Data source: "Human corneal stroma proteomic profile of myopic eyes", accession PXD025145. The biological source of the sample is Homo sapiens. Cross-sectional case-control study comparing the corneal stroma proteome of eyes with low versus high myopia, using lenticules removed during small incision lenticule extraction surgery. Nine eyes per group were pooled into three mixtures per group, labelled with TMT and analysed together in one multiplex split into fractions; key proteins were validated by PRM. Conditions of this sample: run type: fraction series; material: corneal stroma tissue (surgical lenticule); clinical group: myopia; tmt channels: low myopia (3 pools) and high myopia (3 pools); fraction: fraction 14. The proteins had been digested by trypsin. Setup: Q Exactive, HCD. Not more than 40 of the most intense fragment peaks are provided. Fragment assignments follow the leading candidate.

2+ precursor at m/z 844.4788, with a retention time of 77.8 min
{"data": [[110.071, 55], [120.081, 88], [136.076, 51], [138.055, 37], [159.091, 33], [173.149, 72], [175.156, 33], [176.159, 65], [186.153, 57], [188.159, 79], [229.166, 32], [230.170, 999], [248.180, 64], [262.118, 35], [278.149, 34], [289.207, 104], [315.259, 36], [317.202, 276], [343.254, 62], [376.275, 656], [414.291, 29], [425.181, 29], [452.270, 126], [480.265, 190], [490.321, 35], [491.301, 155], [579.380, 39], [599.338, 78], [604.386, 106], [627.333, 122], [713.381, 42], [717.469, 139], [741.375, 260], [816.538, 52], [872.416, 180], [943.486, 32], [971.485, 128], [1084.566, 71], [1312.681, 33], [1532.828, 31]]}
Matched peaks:
y1: 376.275
y2: 491.301
y3: 604.386
y4: 717.469
y5: 816.538
b1: 317.202
b2: 480.265
b3: 627.333
b4: 741.375
b5: 872.416
b6: 971.485
b7: 1084.566
b9: 1312.681
a1: 289.207
a2: 452.270
a3: 599.338
a4: 713.381
a6: 943.486
int(FN): 262.118
int(YFN): 425.181
Imm-F: 120.081
Imm-Y: 136.076
tag ion: 230.170
Hits:
1. [TMT6plex]-SYFNMVLIDK[TMT6plex] (99%)
PTMs: a TMT 6/10/11-plex tag on the N-terminus and a TMT 6/10/11-plex tag on K10
Elemental formula: C73[13C]8H128N14[15N]2O20S
Calculated mass: 1686.9421 Da
Matched intensity: 83%
Species: Homo sapiens